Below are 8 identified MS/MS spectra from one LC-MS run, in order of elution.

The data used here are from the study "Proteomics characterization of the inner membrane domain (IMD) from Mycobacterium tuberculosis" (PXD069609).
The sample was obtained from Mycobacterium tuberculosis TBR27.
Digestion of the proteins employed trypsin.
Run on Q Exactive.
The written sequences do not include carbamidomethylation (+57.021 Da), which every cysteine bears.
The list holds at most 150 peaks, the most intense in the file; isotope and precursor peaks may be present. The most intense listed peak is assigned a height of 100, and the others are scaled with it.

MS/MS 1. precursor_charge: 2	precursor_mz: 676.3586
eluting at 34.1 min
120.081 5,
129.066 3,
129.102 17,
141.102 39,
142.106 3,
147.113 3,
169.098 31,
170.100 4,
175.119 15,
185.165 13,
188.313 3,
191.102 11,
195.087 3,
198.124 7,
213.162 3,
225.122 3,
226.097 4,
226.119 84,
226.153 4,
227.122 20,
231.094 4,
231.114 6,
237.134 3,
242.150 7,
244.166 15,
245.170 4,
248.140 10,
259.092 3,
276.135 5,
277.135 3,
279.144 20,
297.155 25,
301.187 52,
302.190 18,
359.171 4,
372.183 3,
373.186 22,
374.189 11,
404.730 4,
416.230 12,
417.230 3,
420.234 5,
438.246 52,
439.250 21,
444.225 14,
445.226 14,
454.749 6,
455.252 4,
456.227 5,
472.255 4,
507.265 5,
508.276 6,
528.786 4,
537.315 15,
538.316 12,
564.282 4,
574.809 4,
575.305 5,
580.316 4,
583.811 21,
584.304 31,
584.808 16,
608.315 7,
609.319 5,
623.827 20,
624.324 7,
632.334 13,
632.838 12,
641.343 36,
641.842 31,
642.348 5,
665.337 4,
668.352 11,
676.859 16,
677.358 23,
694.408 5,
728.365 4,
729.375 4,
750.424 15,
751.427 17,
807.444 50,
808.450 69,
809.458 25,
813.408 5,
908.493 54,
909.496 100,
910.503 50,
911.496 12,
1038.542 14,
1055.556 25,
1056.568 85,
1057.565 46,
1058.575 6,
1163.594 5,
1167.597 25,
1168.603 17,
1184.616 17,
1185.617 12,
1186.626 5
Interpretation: APQFTGGGVVHGPK
Match probability: 0.90
Error: -1.3 ppm
Ions assigned:
m/z 147.113: y1
m/z 244.166: y2
m/z 301.187: y3
m/z 438.246: y4
m/z 537.315: y5
m/z 750.424: y8
m/z 807.444: y9
m/z 908.493: y10
m/z 454.749: y10(2+)
m/z 1055.556: y11
m/z 169.098: b2
m/z 297.155: b3
m/z 444.225: b4
m/z 129.102: y1-H2O
m/z 226.153: y2-H2O
m/z 420.234: y4-H2O
m/z 1038.542: y11-NH3
m/z 632.334: y13-NH3(2+)
m/z 279.144: b3-H2O
m/z 141.102: a2
m/z 416.230: a4
m/z 195.087: int. HG
m/z 198.124: int. PQ-CO
m/z 226.119: int. PQ
m/z 237.134: int. VH
m/z 248.140: int. QF-CO
m/z 276.135: int. QF
m/z 373.186: int. PQF
m/z 120.081: immonium F
m/z 142.106: a2 iso1
m/z 170.100: b2 iso1
m/z 227.122: int. PQ iso1
m/z 245.170: y2 iso1
m/z 302.190: y3 iso1
m/z 374.189: int. PQF iso1
m/z 417.230: a4 iso1
m/z 439.250: y4 iso1
m/z 455.252: y10(2+) iso1
m/z 632.838: y13-NH3(2+) iso1

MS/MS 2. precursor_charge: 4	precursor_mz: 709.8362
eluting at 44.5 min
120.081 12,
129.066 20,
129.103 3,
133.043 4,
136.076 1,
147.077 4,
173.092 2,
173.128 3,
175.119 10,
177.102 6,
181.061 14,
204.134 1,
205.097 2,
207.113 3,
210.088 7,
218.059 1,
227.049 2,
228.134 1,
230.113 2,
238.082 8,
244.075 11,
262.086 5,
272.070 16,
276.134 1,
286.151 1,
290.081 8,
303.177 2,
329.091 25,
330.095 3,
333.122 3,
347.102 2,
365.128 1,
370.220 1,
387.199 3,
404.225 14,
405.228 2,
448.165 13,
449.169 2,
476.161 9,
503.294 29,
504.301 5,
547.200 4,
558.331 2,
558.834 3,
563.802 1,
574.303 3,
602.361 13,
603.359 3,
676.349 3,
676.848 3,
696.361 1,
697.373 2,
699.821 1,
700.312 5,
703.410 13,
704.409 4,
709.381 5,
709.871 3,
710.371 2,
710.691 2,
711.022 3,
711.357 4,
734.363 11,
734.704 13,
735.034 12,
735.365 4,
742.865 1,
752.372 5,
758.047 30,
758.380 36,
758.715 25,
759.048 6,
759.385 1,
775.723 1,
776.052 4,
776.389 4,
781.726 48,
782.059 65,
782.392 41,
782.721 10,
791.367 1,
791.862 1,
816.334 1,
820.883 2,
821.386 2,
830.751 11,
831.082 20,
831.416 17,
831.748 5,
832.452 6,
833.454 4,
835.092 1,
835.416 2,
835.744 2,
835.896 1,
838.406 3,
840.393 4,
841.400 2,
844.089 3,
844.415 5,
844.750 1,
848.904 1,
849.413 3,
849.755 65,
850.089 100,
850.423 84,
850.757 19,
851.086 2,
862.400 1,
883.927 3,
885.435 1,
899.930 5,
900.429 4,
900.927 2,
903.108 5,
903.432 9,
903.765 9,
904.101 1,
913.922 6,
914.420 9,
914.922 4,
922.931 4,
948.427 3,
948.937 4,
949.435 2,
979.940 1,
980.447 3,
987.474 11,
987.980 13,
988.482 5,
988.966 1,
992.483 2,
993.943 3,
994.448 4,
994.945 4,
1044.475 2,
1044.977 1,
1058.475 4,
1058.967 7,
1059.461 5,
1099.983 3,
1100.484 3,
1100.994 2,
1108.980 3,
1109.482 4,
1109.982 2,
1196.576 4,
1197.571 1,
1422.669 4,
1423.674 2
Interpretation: ECGFAAARPNSPRPEGFCETVVTQR
Match probability: 0.99
Error: -0.8 ppm
Ions assigned:
m/z 175.119: y1
m/z 303.177: y2
m/z 404.225: y3
m/z 503.294: y4
m/z 602.361: y5
m/z 703.410: y6
m/z 832.452: y7
m/z 992.483: y8
m/z 1196.576: y10
m/z 1422.669: y12
m/z 987.474: y17(2+)
m/z 734.363: y19(3+)
m/z 758.047: y20(3+)
m/z 781.726: y21(3+)
m/z 830.751: y22(3+)
m/z 849.755: y23(3+)
m/z 903.108: y24(3+)
m/z 290.081: b2
m/z 347.102: b3
m/z 820.883: b15(2+)
m/z 922.931: b17(2+)
m/z 286.151: y2-NH3
m/z 387.199: y3-NH3
m/z 272.070: b2-H2O
m/z 329.091: b3-H2O
m/z 476.161: b4-H2O
m/z 547.200: b5-H2O
m/z 840.393: b16-H2O(2+)
m/z 913.922: b17-H2O(2+)
m/z 914.420: b17-NH3(2+)
m/z 993.943: b18-H2O(2+)
m/z 1108.980: b20-H2O(2+)
m/z 262.086: a2
m/z 177.102: int. GF-CO
m/z 205.097: int. GF
m/z 218.059: int. CG
m/z 230.113: int. TQ
m/z 276.134: int. GFA
m/z 365.128: int. CGF
m/z 370.220: int. AAAR
m/z 120.081: immonium F
m/z 133.043: immonium C(cam)
m/z 330.095: b3-H2O iso1
m/z 405.228: y3 iso1
m/z 504.301: y4 iso1
m/z 603.359: y5 iso1
m/z 704.409: y6 iso1
m/z 734.704: y19(3+) iso1
m/z 735.034: y19(3+) iso2
m/z 735.365: y19(3+) iso3
m/z 758.380: y20(3+) iso1
m/z 758.715: y20(3+) iso2
m/z 759.048: y20(3+) iso3
m/z 782.059: y21(3+) iso1
m/z 782.392: y21(3+) iso2
m/z 782.721: y21(3+) iso3
m/z 821.386: b15(2+) iso1
m/z 831.082: y22(3+) iso1
m/z 831.416: y22(3+) iso2
m/z 831.748: y22(3+) iso3
m/z 833.454: y7 iso1
m/z 850.089: y23(3+) iso1
m/z 850.423: y23(3+) iso2
m/z 850.757: y23(3+) iso3
m/z 903.432: y24(3+) iso1
m/z 903.765: y24(3+) iso2
m/z 904.101: y24(3+) iso3
m/z 914.922: b17-NH3(2+) iso1
m/z 987.980: y17(2+) iso1
m/z 988.482: y17(2+) iso2
m/z 994.448: b18-H2O(2+) iso1
m/z 994.945: b18-H2O(2+) iso2
m/z 1109.482: b20-H2O(2+) iso1
m/z 1109.982: b20-H2O(2+) iso2
m/z 1197.571: y10 iso1
m/z 1423.674: y12 iso1

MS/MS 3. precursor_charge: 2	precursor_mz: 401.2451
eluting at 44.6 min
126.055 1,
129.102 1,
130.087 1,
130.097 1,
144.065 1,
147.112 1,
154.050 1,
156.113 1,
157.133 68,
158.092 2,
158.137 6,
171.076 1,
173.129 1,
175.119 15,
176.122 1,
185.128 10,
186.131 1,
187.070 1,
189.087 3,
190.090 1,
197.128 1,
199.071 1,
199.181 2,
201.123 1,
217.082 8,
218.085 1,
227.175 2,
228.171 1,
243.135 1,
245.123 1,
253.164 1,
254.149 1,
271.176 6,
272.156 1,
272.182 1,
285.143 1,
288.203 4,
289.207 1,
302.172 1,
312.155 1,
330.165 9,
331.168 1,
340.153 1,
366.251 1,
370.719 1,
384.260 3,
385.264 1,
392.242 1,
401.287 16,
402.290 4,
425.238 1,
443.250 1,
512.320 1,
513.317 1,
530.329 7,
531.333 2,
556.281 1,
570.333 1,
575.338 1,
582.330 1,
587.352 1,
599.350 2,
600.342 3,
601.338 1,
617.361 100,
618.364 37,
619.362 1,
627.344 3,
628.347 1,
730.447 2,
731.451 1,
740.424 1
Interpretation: AISELLR
Match probability: 0.85
Runners-up: ALSELLR - 0.10
I/L variants: identical fragment masses.
Error: +0.1 ppm
Ions assigned (first sequence):
m/z 175.119: y1
m/z 288.203: y2
m/z 530.329: y4
m/z 617.361: y5
m/z 730.447: y6
m/z 185.128: b2
m/z 158.092: y1-NH3
m/z 271.176: y2-NH3
m/z 384.260: y3-NH3
m/z 512.320: y4-H2O
m/z 599.350: y5-H2O
m/z 254.149: b3-H2O
m/z 157.133: a2
m/z 392.242: parent-H2O(2+)
m/z 173.129: int. IS-CO
m/z 189.087: int. SE-CO
m/z 199.071: int. SE-H2O
m/z 199.181: int. LL-CO
m/z 201.123: int. IS
m/z 217.082: int. SE
m/z 227.175: int. LL
m/z 243.135: int. EL
m/z 312.155: int. ISE-H2O
m/z 330.165: int. ISE
m/z 443.250: int. ISEL
m/z 158.137: a2 iso1
m/z 176.122: y1 iso1
m/z 186.131: b2 iso1
m/z 190.090: int. SE-CO iso1
m/z 218.085: int. SE iso1
m/z 272.182: y2-NH3 iso1
m/z 289.207: y2 iso1
m/z 331.168: int. ISE iso1
m/z 385.264: y3-NH3 iso1
m/z 513.317: y4-H2O iso1
m/z 531.333: y4 iso1
m/z 618.364: y5 iso1
m/z 619.362: y5 iso2
m/z 731.451: y6 iso1

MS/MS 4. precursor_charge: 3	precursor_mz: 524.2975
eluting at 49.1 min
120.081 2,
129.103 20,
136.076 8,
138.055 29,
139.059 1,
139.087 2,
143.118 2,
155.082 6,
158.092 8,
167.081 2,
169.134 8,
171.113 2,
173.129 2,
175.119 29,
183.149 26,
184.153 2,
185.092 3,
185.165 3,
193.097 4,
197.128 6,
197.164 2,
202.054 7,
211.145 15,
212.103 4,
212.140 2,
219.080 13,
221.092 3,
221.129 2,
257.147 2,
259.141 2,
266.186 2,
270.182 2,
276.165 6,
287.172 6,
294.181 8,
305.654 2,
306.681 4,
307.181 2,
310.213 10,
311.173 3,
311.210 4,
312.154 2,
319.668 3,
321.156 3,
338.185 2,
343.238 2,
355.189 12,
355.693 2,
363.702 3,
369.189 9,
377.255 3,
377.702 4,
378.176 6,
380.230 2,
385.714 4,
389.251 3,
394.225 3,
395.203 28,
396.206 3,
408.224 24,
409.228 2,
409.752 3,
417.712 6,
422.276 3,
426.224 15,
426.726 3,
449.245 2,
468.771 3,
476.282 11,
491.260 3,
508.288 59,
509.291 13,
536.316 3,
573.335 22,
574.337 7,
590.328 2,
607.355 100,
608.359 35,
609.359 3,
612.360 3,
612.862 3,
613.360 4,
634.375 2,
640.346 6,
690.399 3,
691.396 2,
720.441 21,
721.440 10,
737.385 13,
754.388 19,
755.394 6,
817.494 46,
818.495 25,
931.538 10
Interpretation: AM(+15.99)KPPVNPLVIGYR
Match probability: 0.99
Error: +0.4 ppm
Ions assigned:
m/z 175.119: y1
m/z 338.185: y2
m/z 395.203: y3
m/z 508.288: y4
m/z 607.355: y5
m/z 720.441: y6
m/z 817.494: y7
m/z 931.538: y8
m/z 612.862: y11(2+)
m/z 219.080: b2
m/z 640.346: b6
m/z 754.388: b7
m/z 377.702: b7(2+)
m/z 426.224: b8(2+)
m/z 158.092: y1-NH3
m/z 321.156: y2-NH3
m/z 378.176: y3-NH3
m/z 491.260: y4-NH3
m/z 590.328: y5-NH3
m/z 155.082: b2-CH4SO
m/z 380.230: b4-CH4SO
m/z 690.399: b7-CH4SO
m/z 369.189: b7-NH3(2+)
m/z 417.712: b8-NH3(2+)
m/z 612.360: a6
m/z 143.118: int. IG-CO
m/z 169.134: int. PV-CO
m/z 171.113: int. IG
m/z 183.149: int. PL-CO
m/z 193.097: int. GY-CO
m/z 197.128: int. PV
m/z 211.145: int. PL
m/z 212.103: int. NP
m/z 221.092: int. GY
m/z 270.182: int. VIG
m/z 294.181: int. PPV
m/z 310.213: int. PLV
m/z 311.173: int. PVN
m/z 408.224: int. PPVN
m/z 422.276: int. KPPV
m/z 136.076: immonium Y
m/z 184.153: int. PL-CO iso1
m/z 396.206: y3 iso1
m/z 409.228: int. PPVN iso1
m/z 426.726: b8(2+) iso1
m/z 509.291: y4 iso1
m/z 608.359: y5 iso1
m/z 609.359: y5 iso2
m/z 613.360: y11(2+) iso1
m/z 691.396: b7-CH4SO iso1
m/z 721.440: y6 iso1
m/z 755.394: b7 iso1
m/z 818.495: y7 iso1

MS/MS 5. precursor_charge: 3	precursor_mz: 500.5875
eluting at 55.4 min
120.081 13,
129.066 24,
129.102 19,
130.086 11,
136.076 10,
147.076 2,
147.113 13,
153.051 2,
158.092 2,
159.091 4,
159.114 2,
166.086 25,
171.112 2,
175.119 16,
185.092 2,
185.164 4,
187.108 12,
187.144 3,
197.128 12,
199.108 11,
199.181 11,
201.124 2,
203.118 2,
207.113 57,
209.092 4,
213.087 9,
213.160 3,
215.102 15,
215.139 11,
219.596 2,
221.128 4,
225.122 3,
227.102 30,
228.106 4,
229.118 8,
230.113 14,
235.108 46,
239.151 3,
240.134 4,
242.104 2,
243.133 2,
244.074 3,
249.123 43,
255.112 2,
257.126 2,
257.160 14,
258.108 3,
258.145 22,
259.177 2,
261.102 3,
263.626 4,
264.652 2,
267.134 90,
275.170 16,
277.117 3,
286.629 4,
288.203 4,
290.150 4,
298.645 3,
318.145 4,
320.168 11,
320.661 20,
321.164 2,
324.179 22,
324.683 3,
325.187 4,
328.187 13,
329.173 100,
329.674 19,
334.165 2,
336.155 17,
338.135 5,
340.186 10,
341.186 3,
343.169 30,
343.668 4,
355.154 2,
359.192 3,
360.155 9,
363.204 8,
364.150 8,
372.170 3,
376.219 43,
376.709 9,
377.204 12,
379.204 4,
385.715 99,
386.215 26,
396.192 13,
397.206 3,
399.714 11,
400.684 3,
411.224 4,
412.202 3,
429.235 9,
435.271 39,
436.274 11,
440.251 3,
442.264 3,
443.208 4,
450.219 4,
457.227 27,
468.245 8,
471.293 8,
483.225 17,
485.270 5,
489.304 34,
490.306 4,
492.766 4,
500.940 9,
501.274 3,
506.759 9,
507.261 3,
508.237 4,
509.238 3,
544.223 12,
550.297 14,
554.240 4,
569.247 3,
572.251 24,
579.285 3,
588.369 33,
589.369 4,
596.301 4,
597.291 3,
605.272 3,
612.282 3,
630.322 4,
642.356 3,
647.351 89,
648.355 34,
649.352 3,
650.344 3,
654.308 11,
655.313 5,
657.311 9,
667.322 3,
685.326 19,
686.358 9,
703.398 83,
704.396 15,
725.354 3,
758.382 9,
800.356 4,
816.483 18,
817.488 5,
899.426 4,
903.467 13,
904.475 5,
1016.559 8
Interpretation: GAEPELGAQPDFLR
Match probability: 0.99
Error: -0.6 ppm
Ions assigned:
m/z 175.119: y1
m/z 288.203: y2
m/z 435.271: y3
m/z 550.297: y4
m/z 647.351: y5
m/z 324.179: y5(2+)
m/z 903.467: y8
m/z 1016.559: y9
m/z 129.066: b2
m/z 258.108: b3
m/z 597.291: b6
m/z 654.308: b7
m/z 158.092: y1-NH3
m/z 630.322: y5-NH3
m/z 758.382: y6-NH3
m/z 379.204: y6-H2O(2+)
m/z 230.113: a3
m/z 257.126: int. GAQ
m/z 340.186: int. PEL
m/z 360.155: int. PDF
m/z 397.206: int. PELG
m/z 468.245: int. PELGA
m/z 596.301: int. PELGAQ
m/z 120.081: immonium F
m/z 324.683: y5(2+) iso1
m/z 341.186: int. PEL iso1
m/z 436.274: y3 iso1
m/z 648.355: y5 iso1
m/z 649.352: y5 iso2
m/z 655.313: b7 iso1
m/z 904.475: y8 iso1

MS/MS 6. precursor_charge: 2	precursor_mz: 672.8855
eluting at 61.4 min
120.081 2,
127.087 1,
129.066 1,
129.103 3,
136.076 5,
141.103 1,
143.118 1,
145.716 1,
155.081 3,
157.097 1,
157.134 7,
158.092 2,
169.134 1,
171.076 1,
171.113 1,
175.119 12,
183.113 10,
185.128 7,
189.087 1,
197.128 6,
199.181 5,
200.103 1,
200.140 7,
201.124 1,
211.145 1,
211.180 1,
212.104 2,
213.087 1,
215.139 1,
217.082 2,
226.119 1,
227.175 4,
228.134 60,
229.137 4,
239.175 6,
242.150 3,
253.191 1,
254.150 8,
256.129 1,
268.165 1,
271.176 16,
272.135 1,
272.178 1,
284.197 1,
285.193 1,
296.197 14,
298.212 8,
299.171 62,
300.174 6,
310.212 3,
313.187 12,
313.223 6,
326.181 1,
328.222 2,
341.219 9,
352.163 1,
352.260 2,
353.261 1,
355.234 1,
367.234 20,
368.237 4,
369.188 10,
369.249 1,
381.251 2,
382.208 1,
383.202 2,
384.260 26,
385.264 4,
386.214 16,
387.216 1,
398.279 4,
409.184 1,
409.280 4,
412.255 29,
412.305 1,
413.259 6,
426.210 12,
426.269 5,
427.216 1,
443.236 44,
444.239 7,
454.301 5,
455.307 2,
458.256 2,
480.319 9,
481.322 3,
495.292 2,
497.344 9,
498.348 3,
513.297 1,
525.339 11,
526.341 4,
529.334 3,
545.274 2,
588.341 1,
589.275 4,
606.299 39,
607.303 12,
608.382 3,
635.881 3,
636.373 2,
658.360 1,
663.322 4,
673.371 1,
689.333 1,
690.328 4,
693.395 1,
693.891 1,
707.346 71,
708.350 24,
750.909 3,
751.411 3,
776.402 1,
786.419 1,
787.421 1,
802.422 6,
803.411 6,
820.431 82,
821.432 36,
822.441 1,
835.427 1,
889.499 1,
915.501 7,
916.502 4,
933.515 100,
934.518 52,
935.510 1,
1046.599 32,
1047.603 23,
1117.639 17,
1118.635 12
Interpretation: AGVAILLTYGPNR
Match probability: 0.99
Error: +0.2 ppm
Ions assigned:
m/z 175.119: y1
m/z 386.214: y3
m/z 443.236: y4
m/z 606.299: y5
m/z 707.346: y6
m/z 820.431: y7
m/z 933.515: y8
m/z 1046.599: y9
m/z 1117.639: y10
m/z 129.066: b2
m/z 228.134: b3
m/z 299.171: b4
m/z 412.255: b5
m/z 525.339: b6
m/z 158.092: y1-NH3
m/z 272.135: y2-NH3
m/z 369.188: y3-NH3
m/z 426.210: y4-NH3
m/z 589.275: y5-NH3
m/z 689.333: y6-H2O
m/z 802.422: y7-H2O
m/z 803.411: y7-NH3
m/z 915.501: y8-H2O
m/z 458.256: y8-H2O(2+)
m/z 200.140: a3
m/z 271.176: a4
m/z 384.260: a5
m/z 497.344: a6
m/z 127.087: int. GP-CO
m/z 129.103: int. GV-CO
m/z 143.118: int. VA-CO
m/z 155.081: int. GP
m/z 157.097: int. GV
m/z 157.134: int. AI-CO
m/z 171.113: int. VA
m/z 185.128: int. AI
m/z 197.128: int. LT-H2O
m/z 199.181: int. IL-CO
m/z 212.104: int. PN
m/z 215.139: int. LT
m/z 227.175: int. IL
m/z 284.197: int. VAI
m/z 298.212: int. AIL
m/z 310.212: int. LLT-H2O
m/z 328.222: int. LLT
m/z 341.219: int. GVAI
m/z 136.076: immonium Y
m/z 229.137: b3 iso1
m/z 272.178: a4 iso1
m/z 300.174: b4 iso1
m/z 385.264: a5 iso1
m/z 387.216: y3 iso1
m/z 413.259: b5 iso1
m/z 427.216: y4-NH3 iso1
m/z 444.239: y4 iso1
m/z 498.348: a6 iso1
m/z 526.341: b6 iso1
m/z 607.303: y5 iso1
m/z 708.350: y6 iso1
m/z 821.432: y7 iso1
m/z 822.441: y7 iso2
m/z 916.502: y8-H2O iso1
m/z 934.518: y8 iso1
m/z 935.510: y8 iso2
m/z 1047.603: y9 iso1
m/z 1118.635: y10 iso1

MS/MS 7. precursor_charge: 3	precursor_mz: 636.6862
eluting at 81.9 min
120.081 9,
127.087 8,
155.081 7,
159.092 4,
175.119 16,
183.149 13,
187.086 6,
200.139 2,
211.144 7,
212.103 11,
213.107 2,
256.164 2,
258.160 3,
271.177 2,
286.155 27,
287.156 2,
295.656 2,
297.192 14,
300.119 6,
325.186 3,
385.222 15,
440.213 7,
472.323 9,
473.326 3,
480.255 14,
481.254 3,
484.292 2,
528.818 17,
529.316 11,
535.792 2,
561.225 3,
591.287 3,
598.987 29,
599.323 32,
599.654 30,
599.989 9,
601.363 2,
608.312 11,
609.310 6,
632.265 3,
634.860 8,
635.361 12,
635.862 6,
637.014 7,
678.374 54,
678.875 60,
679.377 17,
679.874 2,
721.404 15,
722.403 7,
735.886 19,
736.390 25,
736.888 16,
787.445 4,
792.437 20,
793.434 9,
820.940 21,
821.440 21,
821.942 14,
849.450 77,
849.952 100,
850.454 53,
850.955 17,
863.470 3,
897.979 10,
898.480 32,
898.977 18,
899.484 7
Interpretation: LPGGIDSPDRLWEALLR
Match probability: 0.90
Error: +5.4 ppm
Ions assigned:
m/z 175.119: y1
m/z 472.323: y4
m/z 601.363: y5
m/z 787.445: y6
m/z 528.818: y8(2+)
m/z 634.860: y10(2+)
m/z 678.374: y11(2+)
m/z 735.886: y12(2+)
m/z 820.940: y14(2+)
m/z 849.450: y15(2+)
m/z 897.979: y16(2+)
m/z 598.987: y16(3+)
m/z 211.144: b2
m/z 325.186: b4
m/z 271.177: y2-NH3
m/z 385.222: y6-H2O(2+)
m/z 183.149: a2
m/z 297.192: a4
m/z 127.087: int. PG-CO
m/z 155.081: int. PG
m/z 212.103: int. PGG
m/z 300.119: int. DSP
m/z 440.213: int. PGGID
m/z 159.092: immonium W
m/z 213.107: int. PGG iso1
m/z 473.326: y4 iso1
m/z 529.316: y8(2+) iso1
m/z 599.323: y16(3+) iso1
m/z 599.654: y16(3+) iso2
m/z 599.989: y16(3+) iso3
m/z 635.361: y10(2+) iso1
m/z 635.862: y10(2+) iso2
m/z 678.875: y11(2+) iso1
m/z 679.377: y11(2+) iso2
m/z 679.874: y11(2+) iso3
m/z 736.390: y12(2+) iso1
m/z 736.888: y12(2+) iso2
m/z 821.440: y14(2+) iso1
m/z 821.942: y14(2+) iso2
m/z 849.952: y15(2+) iso1
m/z 850.454: y15(2+) iso2
m/z 850.955: y15(2+) iso3

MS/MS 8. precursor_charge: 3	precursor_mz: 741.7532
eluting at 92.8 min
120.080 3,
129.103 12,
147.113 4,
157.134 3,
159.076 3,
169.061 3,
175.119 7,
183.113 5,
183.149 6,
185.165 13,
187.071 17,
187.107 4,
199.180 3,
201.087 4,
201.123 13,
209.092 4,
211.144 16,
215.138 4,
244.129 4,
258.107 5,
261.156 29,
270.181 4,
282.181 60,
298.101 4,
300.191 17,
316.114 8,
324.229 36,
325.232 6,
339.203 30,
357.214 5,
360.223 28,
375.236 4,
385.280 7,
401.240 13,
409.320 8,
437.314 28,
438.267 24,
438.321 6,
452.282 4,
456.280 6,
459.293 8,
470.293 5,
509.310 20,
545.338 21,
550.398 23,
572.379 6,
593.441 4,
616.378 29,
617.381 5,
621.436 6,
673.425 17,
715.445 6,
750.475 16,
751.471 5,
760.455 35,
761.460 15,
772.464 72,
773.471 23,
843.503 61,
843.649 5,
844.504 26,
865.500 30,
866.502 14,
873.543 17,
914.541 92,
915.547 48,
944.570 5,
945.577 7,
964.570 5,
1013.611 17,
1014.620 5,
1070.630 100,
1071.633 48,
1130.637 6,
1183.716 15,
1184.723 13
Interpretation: PLLIIAEDVEGEALSTLVVNK
Match probability: 0.90
Error: -1.4 ppm
Ions assigned:
m/z 147.113: y1
m/z 261.156: y2
m/z 360.223: y3
m/z 459.293: y4
m/z 572.379: y5
m/z 673.425: y6
m/z 760.455: y7
m/z 873.543: y8
m/z 944.570: y9
m/z 1130.637: y11
m/z 211.144: b2
m/z 324.229: b3
m/z 437.314: b4
m/z 550.398: b5
m/z 621.436: b6
m/z 750.475: b7
m/z 865.500: b8
m/z 964.570: b9
m/z 129.103: y1-H2O
m/z 244.129: y2-NH3
m/z 183.149: a2
m/z 409.320: a4
m/z 593.441: a6
m/z 258.107: int. GEA
m/z 298.101: int. AED-H2O
m/z 316.114: int. AED
m/z 401.240: int. STLV
m/z 325.232: b3 iso1
m/z 438.321: b4 iso1
m/z 751.471: b7 iso1
m/z 761.460: y7 iso1
m/z 866.502: b8 iso1
Another precursor seems to contribute: LSVIGVAAGVAGLLSR/2 at m/z 741.95, with y1 175.119, b2 201.123, b3 300.191, y3 375.236, b5 470.293, y5 545.338, y6 616.378, y7 715.445, y8 772.464, y9 843.503, y10 914.541, y11 1013.611, y12 1070.630, y13 1183.716